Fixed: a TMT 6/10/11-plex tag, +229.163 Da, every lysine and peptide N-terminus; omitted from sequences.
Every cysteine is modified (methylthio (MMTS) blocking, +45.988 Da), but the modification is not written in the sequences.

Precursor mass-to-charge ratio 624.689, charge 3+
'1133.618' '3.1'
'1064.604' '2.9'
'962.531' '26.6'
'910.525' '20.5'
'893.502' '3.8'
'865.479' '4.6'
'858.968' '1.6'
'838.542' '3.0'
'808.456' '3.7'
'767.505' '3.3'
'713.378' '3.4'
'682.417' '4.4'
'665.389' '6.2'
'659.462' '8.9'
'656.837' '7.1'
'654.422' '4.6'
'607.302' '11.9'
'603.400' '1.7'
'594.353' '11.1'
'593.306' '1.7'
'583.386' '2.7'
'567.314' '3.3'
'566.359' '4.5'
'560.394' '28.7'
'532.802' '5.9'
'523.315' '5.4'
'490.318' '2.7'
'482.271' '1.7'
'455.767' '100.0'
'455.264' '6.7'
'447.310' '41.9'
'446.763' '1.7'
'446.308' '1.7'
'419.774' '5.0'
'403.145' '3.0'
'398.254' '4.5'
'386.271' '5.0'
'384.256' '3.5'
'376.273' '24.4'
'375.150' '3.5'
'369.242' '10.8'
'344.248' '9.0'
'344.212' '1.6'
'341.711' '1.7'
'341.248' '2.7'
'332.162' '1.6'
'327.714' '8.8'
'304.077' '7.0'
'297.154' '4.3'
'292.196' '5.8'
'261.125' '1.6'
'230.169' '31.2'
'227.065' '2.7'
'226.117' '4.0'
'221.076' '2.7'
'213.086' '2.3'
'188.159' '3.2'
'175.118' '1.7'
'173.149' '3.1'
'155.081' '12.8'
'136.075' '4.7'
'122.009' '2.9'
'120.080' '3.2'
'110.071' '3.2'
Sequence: RPGAALDPGCVIAK 99%
Modified residues: only the fixed ones; Monoisotopic mass: 1871.0527 Da; Matched intensity: 77%; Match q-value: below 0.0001
Matched peaks:
455.767: b7(2+)
447.310: y2
230.169: intact tag
560.394: y3
962.531: y7
376.273: y1
910.525: b7
155.081: int. PG
607.302: b10(2+)
594.353: b4-NH3
659.462: y4
656.837: b11(2+)
304.077: int. PGC
665.389: b5-NH3
532.802: b9(2+)
523.315: b3-NH3
386.271: b1
654.422: a5
865.479: y6
398.254: b6(2+)
682.417: b5
297.154: int. PGAA
226.117: int. PGA
893.502: b7-NH3
808.456: y5
713.378: b12(2+)
403.145: int. PGCV
1064.604: b9
213.086: int. DP
446.763: b7-H2O(2+)
341.711: b5(2+)

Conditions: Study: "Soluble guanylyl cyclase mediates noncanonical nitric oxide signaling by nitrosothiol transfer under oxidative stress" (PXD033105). Organisms in this study: Mus musculus and Rattus norvegicus. Proteins digested with trypsin, TMT 10-plex labelled, pooled, high-pH RP fractionated; biotinylated (formerly S-nitrosated) peptides enriched by avidin affinity; nano-LC C18 on Orbitrap, data-dependent CID MS/MS. Peptides were generated by digestion with trypsin. Measurements were performed with Q Exactive HF as the instrument.